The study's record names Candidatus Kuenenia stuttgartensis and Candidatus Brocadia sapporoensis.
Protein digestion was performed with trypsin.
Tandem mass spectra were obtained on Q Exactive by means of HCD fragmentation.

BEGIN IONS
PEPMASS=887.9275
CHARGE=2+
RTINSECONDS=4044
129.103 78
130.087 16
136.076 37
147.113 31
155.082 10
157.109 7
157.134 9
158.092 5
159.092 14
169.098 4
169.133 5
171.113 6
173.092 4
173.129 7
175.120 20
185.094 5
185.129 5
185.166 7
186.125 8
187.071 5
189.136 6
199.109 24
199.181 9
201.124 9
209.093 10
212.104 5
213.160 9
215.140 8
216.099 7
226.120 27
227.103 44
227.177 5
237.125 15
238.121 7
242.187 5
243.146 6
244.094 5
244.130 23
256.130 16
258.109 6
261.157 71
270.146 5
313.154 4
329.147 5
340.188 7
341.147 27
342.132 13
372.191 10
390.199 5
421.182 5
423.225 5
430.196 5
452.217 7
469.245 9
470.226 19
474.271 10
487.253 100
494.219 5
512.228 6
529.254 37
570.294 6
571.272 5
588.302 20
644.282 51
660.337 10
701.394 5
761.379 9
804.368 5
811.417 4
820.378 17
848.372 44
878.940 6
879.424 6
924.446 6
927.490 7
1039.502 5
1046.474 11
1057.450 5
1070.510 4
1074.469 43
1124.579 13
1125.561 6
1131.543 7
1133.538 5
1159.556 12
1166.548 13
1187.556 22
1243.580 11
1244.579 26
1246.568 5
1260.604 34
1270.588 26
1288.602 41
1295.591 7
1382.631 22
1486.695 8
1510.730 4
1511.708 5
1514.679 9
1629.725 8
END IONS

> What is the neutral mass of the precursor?
1773.840 Da, calculated as (m/z − 1.00728) × 2.

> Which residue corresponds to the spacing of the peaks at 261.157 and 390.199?
That is a gap of 129.042, so it matches glutamate (E) (residue mass 129.043).

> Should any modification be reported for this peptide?
None.

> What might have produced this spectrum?
RWADDGFPELTPENK
Confidence: near certain
Other candidates: -

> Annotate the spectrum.
* 129.103 = y(1)-H2O+
* 130.087 = y(1)-NH3+
* 147.113 = y(1)+
* 159.092 = imm. W
* 171.113 = int. TP-CO
* 187.071 = int. AD
* 199.109 = int. TP
* 209.093 = int. PE-H2O
* 215.140 = int. LT
* 216.099 = int. EN-CO
* 227.103 = int. PE
* 243.146 = y(2)-H2O+
* 244.094 = int. EN
* 244.130 = y(2)-NH3+
* 261.157 = y(2)+
* 340.188 = int. PEL
* 341.147 = int. PEN
* 372.191 = y(3)-H2O+
* 390.199 = y(3)+
* 469.245 = y(4)-H2O+
* 470.226 = y(4)-NH3+
* 487.253 = y(4)+
* 512.228 = b(4)-NH3+
* 529.254 = b(4)+
* 570.294 = y(5)-H2O+
* 571.272 = y(5)-NH3+
* 588.302 = y(5)+
* 644.282 = b(5)+
* 820.378 = a(7)+
* 848.372 = b(7)+
* 927.490 = y(8)+
* 1046.474 = a(9)+
* 1057.450 = b(9)-NH3+
* 1074.469 = b(9)+
* 1159.556 = a(10)+
* 1187.556 = b(10)+
* 1260.604 = a(11)+
* 1270.588 = b(11)-H2O+
* 1288.602 = b(11)+

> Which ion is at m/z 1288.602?
m/z 1288.602 is b(11)+: the first 11 residues (RWADDGFPELT), charge 1+.

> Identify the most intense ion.
Ion y(4)+ is the peak at m/z 487.253: the last 4 residues (PENK), charge 1+.

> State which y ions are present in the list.
y1, y2, y3, y4, y5 and y8.